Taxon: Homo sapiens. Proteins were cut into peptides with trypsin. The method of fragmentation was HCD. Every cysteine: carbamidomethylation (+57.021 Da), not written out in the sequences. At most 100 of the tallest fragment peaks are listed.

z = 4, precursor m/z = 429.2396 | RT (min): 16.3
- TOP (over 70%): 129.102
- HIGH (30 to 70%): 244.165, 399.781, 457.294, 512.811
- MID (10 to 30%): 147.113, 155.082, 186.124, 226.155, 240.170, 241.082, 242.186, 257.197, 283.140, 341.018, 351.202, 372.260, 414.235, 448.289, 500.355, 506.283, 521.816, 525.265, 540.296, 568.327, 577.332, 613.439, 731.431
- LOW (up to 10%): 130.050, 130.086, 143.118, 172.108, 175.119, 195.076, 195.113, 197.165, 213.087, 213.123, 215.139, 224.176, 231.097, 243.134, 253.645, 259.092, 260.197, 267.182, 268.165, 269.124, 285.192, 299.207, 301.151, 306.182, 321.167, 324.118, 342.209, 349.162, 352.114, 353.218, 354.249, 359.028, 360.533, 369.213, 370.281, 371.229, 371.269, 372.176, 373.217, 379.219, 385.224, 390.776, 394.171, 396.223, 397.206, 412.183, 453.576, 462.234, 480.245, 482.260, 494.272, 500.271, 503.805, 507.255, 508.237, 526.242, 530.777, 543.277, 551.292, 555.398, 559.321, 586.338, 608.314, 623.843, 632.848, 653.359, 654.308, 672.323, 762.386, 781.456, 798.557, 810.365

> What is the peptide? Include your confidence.
- [Carbamyl]-KLEEEEDGKLKKPK | 99%

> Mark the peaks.
- y_1-H2O, 129.102
- y_1-NH3, 130.086
- y_1, 147.113
- b_1, 172.108
- y_2-H2O, 226.155
- y_2, 244.165
- a_2, 257.197
- b_2-H2O, 267.182
- b_2-NH3, 268.165
- b_2, 285.192
- int. GKL, 299.207
- int. DGK, 301.151
- y_3-H2O, 354.249
- int. KLK, 370.281
- y_6^2+, 371.269
- int. LEE, 372.176
- y_3, 372.260
- b_3-H2O, 396.223
- b_3-NH3, 397.206
- y_7^2+, 399.781
- b_3, 414.235
- y_8-H2O^2+, 448.289
- y_8^2+, 457.294
- y_4, 500.355
- y_9-H2O^2+, 512.811
- y_9^2+, 521.816
- b_4-H2O, 525.265
- b_4, 543.277
- y_10-H2O^2+, 577.332
- y_10^2+, 586.338
- y_5, 613.439
- b_5-H2O, 654.308
- b_5, 672.323
- y_7, 798.557

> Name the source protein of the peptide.
DNA topoisomerase 1 (TOP1, P11387), residues 164 to 177.